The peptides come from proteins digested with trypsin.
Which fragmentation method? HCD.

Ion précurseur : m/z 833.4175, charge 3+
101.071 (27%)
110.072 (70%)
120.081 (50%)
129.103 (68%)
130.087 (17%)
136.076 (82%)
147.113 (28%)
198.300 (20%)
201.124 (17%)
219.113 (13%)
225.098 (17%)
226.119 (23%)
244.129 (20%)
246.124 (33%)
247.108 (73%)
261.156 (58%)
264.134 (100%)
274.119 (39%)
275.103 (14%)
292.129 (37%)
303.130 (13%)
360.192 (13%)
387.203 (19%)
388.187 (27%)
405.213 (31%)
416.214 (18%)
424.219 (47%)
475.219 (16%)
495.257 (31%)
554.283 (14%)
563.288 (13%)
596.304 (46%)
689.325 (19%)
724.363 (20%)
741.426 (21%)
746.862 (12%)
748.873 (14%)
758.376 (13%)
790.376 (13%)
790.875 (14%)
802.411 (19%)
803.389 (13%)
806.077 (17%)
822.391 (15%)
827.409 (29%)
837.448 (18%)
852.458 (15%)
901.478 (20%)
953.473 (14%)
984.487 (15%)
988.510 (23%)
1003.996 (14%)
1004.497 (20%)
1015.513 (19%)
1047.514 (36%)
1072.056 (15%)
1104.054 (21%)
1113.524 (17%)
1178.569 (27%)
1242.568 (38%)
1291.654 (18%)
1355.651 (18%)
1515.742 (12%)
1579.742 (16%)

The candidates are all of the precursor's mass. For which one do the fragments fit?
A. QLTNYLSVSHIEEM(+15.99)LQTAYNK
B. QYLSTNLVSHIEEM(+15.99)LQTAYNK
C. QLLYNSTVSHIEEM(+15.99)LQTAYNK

B, that is, QYLSTNLVSHIEEM(+15.99)LQTAYNK. For the b and y ions, the match counts are 14 for A, 20 for B and 14 for C.

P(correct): 99%
Fragment matches: 147.113 (y1); 261.156 (y2); 424.219 (y3); 495.257 (y4); 596.304 (y5); 724.363 (y6); 837.448 (y7); 984.487 (y8); 1113.524 (y9); 1242.568 (y10); 1355.651 (y11); 746.862 (y12 2+); 1579.742 (y13); 790.376 (y13 2+); 953.473 (y16 2+); 1003.996 (y17 2+); 1047.514 (y18 2+); 1104.054 (y19 2+); 292.129 (b2); 405.213 (b3); 129.103 (y1-H2O); 130.087 (y1-NH3); 244.129 (y2-NH3); 1178.569 (y10-CH4SO); 1291.654 (y11-CH4SO); 1515.742 (y13-CH4SO); 758.376 (y13-CH4SO 2+); 1015.513 (y18-CH4SO 2+); 1072.056 (y19-CH4SO 2+); 274.119 (b2-H2O); 275.103 (b2-NH3); 387.203 (b3-H2O); 388.187 (b3-NH3); 475.219 (b4-NH3); 689.325 (b6-H2O); 802.411 (b7-H2O); 803.389 (b7-NH3); 901.478 (b8-H2O); 988.510 (b9-H2O); 563.288 (b10-H2O 2+); 748.873 (b13-H2O 2+); 822.391 (b14-H2O 2+); 101.071 (a1); 264.134 (a2); 827.409 (prec-H2O 3+); 201.124 (int. LS); 225.098 (int. SH); 303.130 (int. STN); 416.214 (int. LSTN); 110.072 (immonium H); 136.076 (immonium Y); 790.875 (y13 2+ isotope); 1004.497 (y17 2+ isotope)